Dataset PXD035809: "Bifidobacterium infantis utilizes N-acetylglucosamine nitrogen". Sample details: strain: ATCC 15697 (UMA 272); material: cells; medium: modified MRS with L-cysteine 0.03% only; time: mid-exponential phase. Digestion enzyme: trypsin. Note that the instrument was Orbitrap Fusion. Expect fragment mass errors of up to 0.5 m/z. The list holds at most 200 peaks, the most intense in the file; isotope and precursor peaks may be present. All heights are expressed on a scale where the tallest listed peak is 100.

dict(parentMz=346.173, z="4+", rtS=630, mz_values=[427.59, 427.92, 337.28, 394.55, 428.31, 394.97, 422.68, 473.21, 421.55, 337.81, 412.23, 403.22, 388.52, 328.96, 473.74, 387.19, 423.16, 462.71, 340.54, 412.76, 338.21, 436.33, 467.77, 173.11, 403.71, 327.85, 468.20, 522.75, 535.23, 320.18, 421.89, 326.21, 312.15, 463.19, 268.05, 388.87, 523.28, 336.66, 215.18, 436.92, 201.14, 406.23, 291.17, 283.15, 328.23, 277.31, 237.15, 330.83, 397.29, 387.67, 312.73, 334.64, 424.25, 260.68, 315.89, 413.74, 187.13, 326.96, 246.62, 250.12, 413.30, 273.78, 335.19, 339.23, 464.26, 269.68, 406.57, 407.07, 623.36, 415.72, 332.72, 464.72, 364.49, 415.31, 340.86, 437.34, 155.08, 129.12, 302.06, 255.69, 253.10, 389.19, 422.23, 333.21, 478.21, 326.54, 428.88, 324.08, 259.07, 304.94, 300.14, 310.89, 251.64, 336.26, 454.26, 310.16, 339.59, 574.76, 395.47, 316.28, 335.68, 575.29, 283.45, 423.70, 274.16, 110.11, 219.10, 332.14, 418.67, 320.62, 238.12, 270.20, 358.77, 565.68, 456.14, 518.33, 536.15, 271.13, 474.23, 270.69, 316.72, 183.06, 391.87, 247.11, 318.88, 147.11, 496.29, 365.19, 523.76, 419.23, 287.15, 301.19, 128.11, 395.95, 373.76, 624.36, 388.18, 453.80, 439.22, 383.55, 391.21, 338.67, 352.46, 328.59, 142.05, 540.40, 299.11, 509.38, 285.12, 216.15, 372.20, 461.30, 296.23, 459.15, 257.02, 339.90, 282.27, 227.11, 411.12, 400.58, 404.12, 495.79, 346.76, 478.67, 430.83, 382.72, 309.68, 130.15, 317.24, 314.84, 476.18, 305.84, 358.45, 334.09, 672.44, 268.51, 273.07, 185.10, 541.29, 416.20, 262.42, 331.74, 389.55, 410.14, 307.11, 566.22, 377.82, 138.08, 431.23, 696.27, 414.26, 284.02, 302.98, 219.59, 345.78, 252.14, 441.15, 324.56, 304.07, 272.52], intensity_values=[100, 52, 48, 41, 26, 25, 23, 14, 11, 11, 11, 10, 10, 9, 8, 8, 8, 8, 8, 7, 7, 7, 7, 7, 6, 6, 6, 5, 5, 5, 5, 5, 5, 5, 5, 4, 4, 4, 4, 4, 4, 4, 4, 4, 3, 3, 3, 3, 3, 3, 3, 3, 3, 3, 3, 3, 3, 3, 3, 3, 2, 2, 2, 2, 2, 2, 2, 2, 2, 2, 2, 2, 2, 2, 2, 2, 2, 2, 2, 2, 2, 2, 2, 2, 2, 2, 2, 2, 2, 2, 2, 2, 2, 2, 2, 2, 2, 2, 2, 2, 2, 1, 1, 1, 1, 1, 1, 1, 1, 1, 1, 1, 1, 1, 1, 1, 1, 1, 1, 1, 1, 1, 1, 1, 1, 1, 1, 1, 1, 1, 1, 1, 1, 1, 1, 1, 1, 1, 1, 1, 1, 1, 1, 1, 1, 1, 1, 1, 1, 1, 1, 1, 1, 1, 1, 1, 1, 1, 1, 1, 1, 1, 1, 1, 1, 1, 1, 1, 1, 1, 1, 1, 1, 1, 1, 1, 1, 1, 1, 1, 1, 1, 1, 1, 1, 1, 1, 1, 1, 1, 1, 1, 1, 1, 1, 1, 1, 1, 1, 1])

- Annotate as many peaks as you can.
  y3 (291.17) | y4 (406.23) | y5 (535.23) | y7++ (387.19) | y8++ (422.68) | y9++ (473.21) | y11+++ (394.55) | y12+++ (427.59) | b2 (201.14) | y5 isotope (536.15)

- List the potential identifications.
  #1 TVHVTATHEDGSK, near certain, 99%

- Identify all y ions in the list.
  y3, y4, y5, y7, y8, y9, y11 and y12.